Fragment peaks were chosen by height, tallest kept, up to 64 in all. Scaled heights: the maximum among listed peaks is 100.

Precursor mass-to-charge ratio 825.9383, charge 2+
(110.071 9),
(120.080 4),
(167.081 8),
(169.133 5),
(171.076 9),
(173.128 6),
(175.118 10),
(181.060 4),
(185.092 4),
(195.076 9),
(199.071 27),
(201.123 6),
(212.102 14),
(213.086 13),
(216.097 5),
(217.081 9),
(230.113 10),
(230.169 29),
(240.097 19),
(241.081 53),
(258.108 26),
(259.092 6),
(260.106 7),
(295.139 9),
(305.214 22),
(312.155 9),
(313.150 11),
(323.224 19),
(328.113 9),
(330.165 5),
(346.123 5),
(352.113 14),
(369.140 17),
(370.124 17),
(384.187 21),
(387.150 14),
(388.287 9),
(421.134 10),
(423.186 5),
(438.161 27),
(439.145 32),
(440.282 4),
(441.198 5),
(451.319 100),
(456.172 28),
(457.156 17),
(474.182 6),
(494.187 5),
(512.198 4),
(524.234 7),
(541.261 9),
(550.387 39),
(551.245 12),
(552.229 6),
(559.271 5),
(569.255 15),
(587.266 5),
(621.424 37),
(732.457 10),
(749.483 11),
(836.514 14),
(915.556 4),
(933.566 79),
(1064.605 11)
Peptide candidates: {"QEESLMPSQAVK[TMTpro]": "firm, 99%"}
Modifications: a TMTpro tag on K12
Formula: C64[13C]7H120N16[15N]2O24S
Calculated mass: 1649.8619 Da
Bond coverage: 10 of 11
Source protein: EH domain-containing protein 1 (Ehd1, Q9WVK4)
Organism: Mus musculus
Observed mass: 1649.862 Da
Residues the ladder does not order: Q1-E2
Fragment assignments: internal PS-H2O = 167.081 | internal SL-CO = 173.128 | internal PS = 185.092 | internal ES-H2O = 199.071 | internal SL = 201.123 | internal SQ = 216.097 | internal ES = 217.081 | a2 = 230.113 | b2-H2O = 240.097 | b2-NH3 = 241.081 | b2 = 258.108 | internal EE = 259.092 | internal PSQ-H2O = 295.139 | cleaved tag = 305.214 | internal ESL-H2O = 312.155 | internal PSQ = 313.150 | internal EES-H2O = 328.113 | internal ESL = 330.165 | internal EES = 346.123 | b3-H2O = 369.140 | b3-NH3 = 370.124 | internal PSQA = 384.187 | b3 = 387.150 | y1 = 451.319 | b4-H2O = 456.172 | b4-NH3 = 457.156 | b4 = 474.182 | y2 = 550.387 | a5 = 559.271 | b5-H2O = 569.255 | b5 = 587.266 | y3 = 621.424 | y4-NH3 = 732.457 | y4 = 749.483 | y5 = 836.514 | y6-H2O = 915.556 | y6 = 933.566 | y7 = 1064.605

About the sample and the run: In terms of species, the sample is from Mus musculus. Sample details: material: chondrocytes; extract: total protein (unenriched); fraction: 03. The proteins were cleaved with trypsin. MS instrument: Orbitrap Fusion Lumos.